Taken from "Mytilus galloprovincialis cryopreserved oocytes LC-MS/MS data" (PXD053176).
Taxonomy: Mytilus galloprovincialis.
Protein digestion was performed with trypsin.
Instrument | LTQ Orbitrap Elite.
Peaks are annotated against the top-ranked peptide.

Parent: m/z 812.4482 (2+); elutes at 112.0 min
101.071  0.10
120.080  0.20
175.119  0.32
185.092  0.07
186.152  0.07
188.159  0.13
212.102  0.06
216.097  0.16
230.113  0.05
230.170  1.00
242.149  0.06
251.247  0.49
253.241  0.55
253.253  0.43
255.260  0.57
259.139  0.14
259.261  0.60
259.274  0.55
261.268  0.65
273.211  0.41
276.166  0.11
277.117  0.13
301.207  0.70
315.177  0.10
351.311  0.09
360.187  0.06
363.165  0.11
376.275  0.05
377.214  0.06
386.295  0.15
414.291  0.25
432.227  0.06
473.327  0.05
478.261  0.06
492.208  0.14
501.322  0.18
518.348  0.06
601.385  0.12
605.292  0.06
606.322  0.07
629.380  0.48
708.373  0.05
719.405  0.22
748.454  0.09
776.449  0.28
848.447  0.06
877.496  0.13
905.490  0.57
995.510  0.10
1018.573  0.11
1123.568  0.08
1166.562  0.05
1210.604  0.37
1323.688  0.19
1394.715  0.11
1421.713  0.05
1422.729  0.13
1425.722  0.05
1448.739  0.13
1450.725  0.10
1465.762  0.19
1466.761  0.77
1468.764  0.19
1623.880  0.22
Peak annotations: y1 175.119, y2 276.166, y3 377.214, y4 478.261, y5 606.322, y6 719.405, y7 848.447, y8 995.510, y9 1123.568, y10 1210.604, y11 1323.688, b1 301.207, b2 414.291, b3 501.322, b4 629.380, b5 776.449, b6 905.490, b7 1018.573, y2-NH3 259.139, y3-NH3 360.187, a1 273.211, a2 386.295, a3 473.327, a4 601.385, a5 748.454, a6 877.496, precursor 1623.880, internal SQF 363.165, internal SQFE 492.208, imm. Q 101.071, imm. F 120.080, cleaved tag 230.170
Candidates, best first:
#1 [+229.1629]-AISQFEIQTTTR | 99%
Molecular formula: C68[13C]4H119N18[15N]O23 | Mass error: -0.8 ppm | Share of listed intensity explained: 51% | Bond coverage: 11 of 11 | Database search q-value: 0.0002 | From protein: Nuclear pore complex protein Nup210 (MGAL_10B008439, A0A8B6F7I0) | Position in protein: 59-70 | Protein's organism: Mytilus galloprovincialis